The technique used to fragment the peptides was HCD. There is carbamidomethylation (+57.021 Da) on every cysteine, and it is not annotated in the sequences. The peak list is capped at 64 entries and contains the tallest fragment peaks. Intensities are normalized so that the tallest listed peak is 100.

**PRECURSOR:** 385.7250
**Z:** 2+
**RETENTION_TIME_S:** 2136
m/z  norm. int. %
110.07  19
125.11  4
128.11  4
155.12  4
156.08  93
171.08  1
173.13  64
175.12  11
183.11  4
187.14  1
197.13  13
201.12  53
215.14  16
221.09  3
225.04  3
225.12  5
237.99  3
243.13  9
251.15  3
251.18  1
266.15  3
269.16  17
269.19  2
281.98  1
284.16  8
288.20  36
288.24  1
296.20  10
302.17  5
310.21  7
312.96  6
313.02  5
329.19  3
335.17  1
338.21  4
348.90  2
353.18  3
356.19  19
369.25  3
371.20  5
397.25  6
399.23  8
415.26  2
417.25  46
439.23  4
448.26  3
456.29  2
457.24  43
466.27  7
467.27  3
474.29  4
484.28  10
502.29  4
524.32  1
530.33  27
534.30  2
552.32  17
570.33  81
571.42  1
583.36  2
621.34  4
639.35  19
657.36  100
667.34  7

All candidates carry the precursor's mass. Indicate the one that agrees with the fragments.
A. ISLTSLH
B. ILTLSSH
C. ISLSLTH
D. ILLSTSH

ISLTSLH, candidate A. Number of matched b and y ions: 9 for A, 2 for B, 5 for C and 2 for D.

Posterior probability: 99%
Fragment matches: 657.36 [y6] | 156.08 [y1] | 570.33 [y5] | 173.13 [a2] | 201.12 [b2] | 457.24 [y4] | 356.19 [y3] | 639.35 [y6-H2O] | 110.07 [immonium H] | 552.32 [y5-H2O] | 269.16 [y2] | 215.14 [LT internal] | 197.13 [LT-H2O internal] | 296.20 [b3-H2O] | 484.28 [b5-H2O] | 284.16 [SLT-H2O internal] | 397.25 [b4-H2O] | 302.17 [SLT internal] | 183.11 [b2-H2O] | 502.29 [b5] | 474.29 [a5] | 439.23 [y4-H2O] | 251.15 [y2-H2O] | 415.26 [b4] | 187.14 [LT-CO internal]